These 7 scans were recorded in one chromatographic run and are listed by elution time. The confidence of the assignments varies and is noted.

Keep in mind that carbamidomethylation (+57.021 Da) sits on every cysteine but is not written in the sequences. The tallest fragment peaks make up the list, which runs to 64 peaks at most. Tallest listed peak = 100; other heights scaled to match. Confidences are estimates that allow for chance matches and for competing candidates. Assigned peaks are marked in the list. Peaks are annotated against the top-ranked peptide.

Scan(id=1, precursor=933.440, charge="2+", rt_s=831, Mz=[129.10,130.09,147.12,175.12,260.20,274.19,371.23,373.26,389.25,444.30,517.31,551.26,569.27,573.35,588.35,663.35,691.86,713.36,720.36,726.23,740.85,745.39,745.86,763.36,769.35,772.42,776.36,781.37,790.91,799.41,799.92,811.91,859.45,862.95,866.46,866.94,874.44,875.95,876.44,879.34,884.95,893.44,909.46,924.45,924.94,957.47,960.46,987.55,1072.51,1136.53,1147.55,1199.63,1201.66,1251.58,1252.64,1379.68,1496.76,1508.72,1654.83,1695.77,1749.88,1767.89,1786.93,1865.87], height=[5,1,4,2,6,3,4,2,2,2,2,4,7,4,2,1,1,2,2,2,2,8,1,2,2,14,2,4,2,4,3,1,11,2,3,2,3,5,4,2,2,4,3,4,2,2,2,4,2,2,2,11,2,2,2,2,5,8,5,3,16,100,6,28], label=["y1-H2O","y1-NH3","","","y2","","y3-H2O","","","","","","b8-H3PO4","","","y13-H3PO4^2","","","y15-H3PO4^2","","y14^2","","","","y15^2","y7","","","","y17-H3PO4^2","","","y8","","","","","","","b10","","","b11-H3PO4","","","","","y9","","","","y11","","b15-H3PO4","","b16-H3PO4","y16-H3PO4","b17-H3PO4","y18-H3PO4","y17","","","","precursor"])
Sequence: LGTGGGGS[+79.9663]PDKSPSAQELK, 0.99

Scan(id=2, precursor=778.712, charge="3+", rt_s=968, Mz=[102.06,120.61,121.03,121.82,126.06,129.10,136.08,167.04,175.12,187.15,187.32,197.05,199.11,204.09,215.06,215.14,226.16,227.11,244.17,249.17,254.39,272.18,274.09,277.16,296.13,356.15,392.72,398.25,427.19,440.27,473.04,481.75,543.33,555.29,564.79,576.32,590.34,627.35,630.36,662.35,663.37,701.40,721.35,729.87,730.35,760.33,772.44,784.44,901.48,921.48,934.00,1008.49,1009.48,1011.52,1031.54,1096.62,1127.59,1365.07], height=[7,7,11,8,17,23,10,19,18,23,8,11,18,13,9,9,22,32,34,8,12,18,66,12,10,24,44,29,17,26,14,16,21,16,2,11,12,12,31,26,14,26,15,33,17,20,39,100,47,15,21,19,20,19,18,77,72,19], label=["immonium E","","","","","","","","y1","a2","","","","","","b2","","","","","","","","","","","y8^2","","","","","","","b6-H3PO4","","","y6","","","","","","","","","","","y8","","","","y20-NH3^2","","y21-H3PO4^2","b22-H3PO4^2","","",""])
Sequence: TLSS[+79.9663]PSNRPSGEASVPPTSAVGR, 0.35; else TLS[+79.9663]SPSNRPSGEASVPPTSAVGR, 0.10
The fragments leave the site open.

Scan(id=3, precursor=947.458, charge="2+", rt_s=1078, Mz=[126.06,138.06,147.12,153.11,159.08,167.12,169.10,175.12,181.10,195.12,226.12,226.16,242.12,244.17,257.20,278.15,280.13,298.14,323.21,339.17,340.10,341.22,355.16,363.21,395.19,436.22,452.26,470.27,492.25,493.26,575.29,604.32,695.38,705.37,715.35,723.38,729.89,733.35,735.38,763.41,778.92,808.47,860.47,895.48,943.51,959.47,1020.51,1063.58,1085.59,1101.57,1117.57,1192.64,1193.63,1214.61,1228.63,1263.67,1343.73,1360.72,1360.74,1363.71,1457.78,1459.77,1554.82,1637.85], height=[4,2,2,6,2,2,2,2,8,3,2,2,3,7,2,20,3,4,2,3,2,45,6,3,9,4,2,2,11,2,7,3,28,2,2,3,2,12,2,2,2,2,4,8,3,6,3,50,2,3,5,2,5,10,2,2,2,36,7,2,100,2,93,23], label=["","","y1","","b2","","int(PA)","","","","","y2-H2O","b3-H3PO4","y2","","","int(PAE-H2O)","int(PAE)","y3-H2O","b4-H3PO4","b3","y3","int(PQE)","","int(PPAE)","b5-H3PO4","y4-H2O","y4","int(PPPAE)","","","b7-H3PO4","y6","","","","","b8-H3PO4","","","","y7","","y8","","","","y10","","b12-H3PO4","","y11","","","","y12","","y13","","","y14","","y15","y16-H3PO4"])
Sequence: SAT[+79.9663]PPPAEPASLPQEPPK, 0.85; else S[+79.9663]ATPPPAEPASLPQEPPK, 0.10
The fragments leave the site open.

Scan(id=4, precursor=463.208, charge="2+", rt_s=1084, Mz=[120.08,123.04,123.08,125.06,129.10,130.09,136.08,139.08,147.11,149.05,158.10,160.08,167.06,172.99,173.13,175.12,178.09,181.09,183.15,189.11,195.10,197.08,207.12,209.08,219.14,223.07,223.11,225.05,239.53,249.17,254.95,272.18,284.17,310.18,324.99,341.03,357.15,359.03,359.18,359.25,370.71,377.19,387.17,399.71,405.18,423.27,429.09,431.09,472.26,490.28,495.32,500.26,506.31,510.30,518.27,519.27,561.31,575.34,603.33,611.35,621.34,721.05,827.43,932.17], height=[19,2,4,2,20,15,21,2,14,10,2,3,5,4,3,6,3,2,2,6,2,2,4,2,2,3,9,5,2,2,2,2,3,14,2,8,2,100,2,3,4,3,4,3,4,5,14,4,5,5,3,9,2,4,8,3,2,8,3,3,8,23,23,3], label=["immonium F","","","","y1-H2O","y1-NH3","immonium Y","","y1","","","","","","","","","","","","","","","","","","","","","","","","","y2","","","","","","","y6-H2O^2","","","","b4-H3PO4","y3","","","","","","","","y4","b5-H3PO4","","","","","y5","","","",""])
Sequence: S[+79.9663]FTSLYK, 0.98

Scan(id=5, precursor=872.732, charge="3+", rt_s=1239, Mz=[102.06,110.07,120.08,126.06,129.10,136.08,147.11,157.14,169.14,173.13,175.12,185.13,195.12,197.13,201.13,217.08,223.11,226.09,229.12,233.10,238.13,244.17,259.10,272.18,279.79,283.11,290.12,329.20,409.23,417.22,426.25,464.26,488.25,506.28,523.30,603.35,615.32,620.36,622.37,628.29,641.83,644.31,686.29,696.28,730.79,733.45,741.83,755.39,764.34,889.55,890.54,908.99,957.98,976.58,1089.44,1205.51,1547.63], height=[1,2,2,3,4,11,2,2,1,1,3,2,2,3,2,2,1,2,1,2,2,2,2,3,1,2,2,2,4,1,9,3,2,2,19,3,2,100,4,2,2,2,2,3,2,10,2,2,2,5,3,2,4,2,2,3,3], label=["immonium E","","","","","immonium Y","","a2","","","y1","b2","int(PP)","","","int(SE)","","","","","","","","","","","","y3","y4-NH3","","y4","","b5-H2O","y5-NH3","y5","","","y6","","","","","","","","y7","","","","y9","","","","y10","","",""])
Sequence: LAASYSSDSENQGS[+79.9663]YSGVIPPPPGR, 0.25; else LAAS[+79.9663]YSSDSENQGSYSGVIPPPPGR, 0.15; else LAASYSSDS[+79.9663]ENQGSYSGVIPPPPGR, 0.10; else LAASYSS[+79.9663]DSENQGSYSGVIPPPPGR, 0.10
The fragments leave the site open.

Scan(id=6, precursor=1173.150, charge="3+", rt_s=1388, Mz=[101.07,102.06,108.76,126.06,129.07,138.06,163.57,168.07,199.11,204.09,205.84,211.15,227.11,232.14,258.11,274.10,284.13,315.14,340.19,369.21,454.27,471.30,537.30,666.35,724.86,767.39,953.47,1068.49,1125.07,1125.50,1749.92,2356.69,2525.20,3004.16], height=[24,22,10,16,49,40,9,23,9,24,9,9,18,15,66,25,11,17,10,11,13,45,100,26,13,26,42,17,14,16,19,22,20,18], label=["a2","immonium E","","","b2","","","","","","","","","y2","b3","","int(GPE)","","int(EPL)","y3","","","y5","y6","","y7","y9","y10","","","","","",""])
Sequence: GAELGPEPLELS[+79.9663]DSGDDAGWEDEDADTEPAHGR, 0.35; else GAELGPEPLELSDS[+79.9663]GDDAGWEDEDADTEPAHGR, 0.25
The fragments leave the site open.

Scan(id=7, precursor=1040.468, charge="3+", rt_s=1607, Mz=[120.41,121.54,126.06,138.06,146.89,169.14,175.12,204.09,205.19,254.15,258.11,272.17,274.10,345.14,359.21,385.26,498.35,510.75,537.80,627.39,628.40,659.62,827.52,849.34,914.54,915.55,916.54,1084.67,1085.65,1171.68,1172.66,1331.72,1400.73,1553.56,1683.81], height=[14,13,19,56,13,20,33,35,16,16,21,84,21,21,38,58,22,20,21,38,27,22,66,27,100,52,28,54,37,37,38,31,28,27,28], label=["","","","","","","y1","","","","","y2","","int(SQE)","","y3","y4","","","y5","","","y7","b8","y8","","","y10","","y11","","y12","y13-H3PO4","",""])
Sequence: DSSQESQSGTVSDAELS[+79.9663]CSGISSLEILPR, 0.50; else DSS[+79.9663]QESQSGTVSDAELSCSGISSLEILPR, 0.10; else DSSQES[+79.9663]QSGTVSDAELSCSGISSLEILPR, 0.10; else DS[+79.9663]SQESQSGTVSDAELSCSGISSLEILPR, 0.10
The fragments leave the site open.

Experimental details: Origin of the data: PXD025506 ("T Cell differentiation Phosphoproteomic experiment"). Sample: Mus musculus. Experimental condition: strain: D10.G4.1 T cell line; material: CD4+ T cells; time: 10 min; medium: RPMI 1640 with 10% fetal bovine serum and IL-2; extract: Fe-NTA phosphopeptide enrichment of tryptic digest. For digestion, trypsin was used. The data come from Q Exactive HF.